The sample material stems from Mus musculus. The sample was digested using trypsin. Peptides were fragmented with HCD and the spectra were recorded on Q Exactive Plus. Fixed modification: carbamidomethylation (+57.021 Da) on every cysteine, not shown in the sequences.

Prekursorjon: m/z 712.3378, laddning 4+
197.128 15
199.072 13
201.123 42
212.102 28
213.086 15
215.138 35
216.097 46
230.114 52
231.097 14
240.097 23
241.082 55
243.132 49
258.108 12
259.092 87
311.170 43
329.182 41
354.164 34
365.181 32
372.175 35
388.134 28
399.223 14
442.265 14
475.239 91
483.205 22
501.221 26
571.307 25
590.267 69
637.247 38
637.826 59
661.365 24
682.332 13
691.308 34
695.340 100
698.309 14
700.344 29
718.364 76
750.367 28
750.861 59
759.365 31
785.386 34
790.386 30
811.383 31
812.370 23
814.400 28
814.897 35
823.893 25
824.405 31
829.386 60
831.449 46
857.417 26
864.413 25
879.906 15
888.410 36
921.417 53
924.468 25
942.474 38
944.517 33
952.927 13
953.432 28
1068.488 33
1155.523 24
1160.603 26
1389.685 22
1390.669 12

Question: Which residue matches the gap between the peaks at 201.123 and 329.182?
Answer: It works out to 128.059, which fits glutamine (Q) (residue mass 128.059).

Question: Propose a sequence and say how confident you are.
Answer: LSQLEEELEEEQN[+0.9840]NSELLKDHYR (prob. 95%)

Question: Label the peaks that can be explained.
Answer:
b2+ 201.123
internal-LE-CO 215.138
internal-SQ 216.097
internal-EQ-CO 230.114
internal-EE-CO 231.097
internal-EQ-H2O 240.097
internal-EE-H2O 241.082
internal-LE 243.132
internal-EQ 258.108
internal-EE 259.092
b3-H2O+ 311.170
b3+ 329.182
internal-LEE-H2O 354.164
internal-LEE 372.175
internal-EEE 388.134
b4+ 442.265
y3+ 475.239
internal-LEEE 501.221
b5+ 571.307
y4+ 590.267
y10++ 637.826
b6-H2O+ 682.332
y11++ 695.340
b6+ 700.344
y5+ 718.364
y12-H2O++ 750.367
y12-NH3++ 750.861
y12++ 759.365
b7-H2O+ 811.383
b7-NH3+ 812.370
y13-H2O++ 814.897
y13++ 823.893
b7+ 829.386
y6+ 831.449
y14-NH3++ 879.906
y14++ 888.410
b8-H2O+ 924.468
b8+ 942.474
y7+ 944.517
y15++ 952.927
y15++ 13C 953.432
y9+ 1160.603
y11+ 1389.685

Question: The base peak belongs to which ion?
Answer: m/z 695.340 corresponds to y11++, i.e. the last 11 residues (NNSELLKDHYR), charge 2+.